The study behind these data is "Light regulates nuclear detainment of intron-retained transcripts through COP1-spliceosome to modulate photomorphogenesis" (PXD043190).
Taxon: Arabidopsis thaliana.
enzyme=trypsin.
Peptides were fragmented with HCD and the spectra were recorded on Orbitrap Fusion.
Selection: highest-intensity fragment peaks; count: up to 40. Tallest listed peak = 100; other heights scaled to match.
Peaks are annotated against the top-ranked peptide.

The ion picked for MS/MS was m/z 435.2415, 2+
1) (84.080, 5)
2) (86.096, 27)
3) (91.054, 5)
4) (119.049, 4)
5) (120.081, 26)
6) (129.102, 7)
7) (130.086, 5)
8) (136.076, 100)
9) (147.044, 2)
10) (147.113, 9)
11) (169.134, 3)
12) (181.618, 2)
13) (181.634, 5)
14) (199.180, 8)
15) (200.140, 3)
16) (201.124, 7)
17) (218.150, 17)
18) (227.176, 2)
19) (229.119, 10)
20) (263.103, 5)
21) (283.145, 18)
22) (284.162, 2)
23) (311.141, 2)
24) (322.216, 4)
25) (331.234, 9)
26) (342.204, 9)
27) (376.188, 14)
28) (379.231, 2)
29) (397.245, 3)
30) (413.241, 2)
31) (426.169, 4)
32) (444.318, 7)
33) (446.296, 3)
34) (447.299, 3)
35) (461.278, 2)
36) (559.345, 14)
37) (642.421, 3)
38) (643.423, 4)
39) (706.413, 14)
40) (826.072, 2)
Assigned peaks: 136.076 = Y immonium, 86.096 = L/I immonium, 120.081 = F immonium, 283.145 = a2, 218.150 = y2, 559.345 = y5, 706.413 = y6, 376.188 = FDL internal, 229.119 = DL internal, 147.113 = y1, 342.204 = DLL internal, 331.234 = y3, 199.180 = LL-CO internal, 444.318 = y4, 129.102 = y1-H2O, 201.124 = y2-NH3, 263.103 = FD internal, 84.080 = K-NH3 immonium, 130.086 = y1-NH3, 426.169 = b3, 200.140 = y2-H2O, 227.176 = LL internal, 413.241 = DLLA internal, 311.141 = b2
Best hit: YFDLLAK, almost certain, 99%
Matched intensity: 87%
Bond coverage: 6 of 6
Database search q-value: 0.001
Order not fixed by the main ion series: none